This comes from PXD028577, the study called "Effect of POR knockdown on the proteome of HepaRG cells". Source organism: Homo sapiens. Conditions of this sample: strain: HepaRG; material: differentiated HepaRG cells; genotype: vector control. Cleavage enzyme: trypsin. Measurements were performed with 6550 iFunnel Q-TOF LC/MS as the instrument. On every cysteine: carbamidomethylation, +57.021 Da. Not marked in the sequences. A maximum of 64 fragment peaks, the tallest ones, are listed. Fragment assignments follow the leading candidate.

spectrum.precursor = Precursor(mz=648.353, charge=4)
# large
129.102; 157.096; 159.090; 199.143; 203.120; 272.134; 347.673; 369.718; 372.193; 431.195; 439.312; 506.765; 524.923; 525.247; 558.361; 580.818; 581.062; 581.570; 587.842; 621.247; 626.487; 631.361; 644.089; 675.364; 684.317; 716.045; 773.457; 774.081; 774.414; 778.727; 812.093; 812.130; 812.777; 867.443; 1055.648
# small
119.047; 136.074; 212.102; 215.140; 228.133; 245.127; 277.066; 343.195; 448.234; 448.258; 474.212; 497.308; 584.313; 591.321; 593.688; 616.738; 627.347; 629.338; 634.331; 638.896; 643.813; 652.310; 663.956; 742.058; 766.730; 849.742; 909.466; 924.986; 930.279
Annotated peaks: nothing assigned
Sequence: no confident match